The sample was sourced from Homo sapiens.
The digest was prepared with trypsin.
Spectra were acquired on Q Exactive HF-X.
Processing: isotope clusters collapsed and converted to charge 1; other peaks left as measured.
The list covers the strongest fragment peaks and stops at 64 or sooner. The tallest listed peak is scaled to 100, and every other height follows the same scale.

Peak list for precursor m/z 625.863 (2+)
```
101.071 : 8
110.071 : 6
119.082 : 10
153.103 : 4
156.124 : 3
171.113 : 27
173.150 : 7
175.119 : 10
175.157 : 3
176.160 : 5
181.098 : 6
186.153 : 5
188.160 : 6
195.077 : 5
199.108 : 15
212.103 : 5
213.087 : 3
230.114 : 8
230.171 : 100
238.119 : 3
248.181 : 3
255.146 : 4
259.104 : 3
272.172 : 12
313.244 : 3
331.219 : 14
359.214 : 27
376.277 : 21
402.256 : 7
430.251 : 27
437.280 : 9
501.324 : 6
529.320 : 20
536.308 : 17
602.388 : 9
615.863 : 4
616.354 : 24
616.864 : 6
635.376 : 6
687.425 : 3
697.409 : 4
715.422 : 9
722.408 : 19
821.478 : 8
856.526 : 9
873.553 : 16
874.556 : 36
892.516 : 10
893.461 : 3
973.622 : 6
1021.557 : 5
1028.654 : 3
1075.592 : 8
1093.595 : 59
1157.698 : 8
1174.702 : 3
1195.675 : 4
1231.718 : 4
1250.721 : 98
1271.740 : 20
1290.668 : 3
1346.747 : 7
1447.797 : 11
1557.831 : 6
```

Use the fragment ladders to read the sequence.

Precursor m/z = 625.863, charge = 2+, neutral mass = 1249.711 Da.

The y ions, taken from the C-terminus, build up from water plus a proton (19.018):
y1 376.277: +357.259 = K(+229.16)
y2 536.308: +160.031 = C(+57.02)
y3 635.376: +99.068 = V
y4 722.408: +87.032 = S
y5 821.478: +99.070 = V
y6 892.516: +71.038 = A
The last y ion falls 358.20 short of MH+, which corresponds to E with the terminal +229.16

b ladder from the N-terminus, baseline proton = 1.007:
b1 359.214: +358.207 = E with the terminal +229.16
b2 430.251: +71.037 = A
b3 529.320: +99.069 = V
b4 616.354: +87.034 = S
b5 715.422: +99.068 = V
Delta (MH+ - H2O - last b): 517.29 = a mass that would fit C(+57.02) + K(+229.16)

Calculated mass 1249.711 Da; matched peptide (tmt)-EAVSVC(cam)K(tmt).

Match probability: 99%
Fragment ions:
cleaved tag: 230.17
p: 1250.72
b2: 430.25
b1: 359.21
b4: 616.35
y1: 376.28
b3: 529.32
y4: 722.41
y2: 536.31
a1: 331.22
y6: 892.52
b5: 715.42
y5: 821.48
a2: 402.26
a3: 501.32
y3: 635.38
p-18(2+): 616.86
b5-18: 697.41
a5: 687.43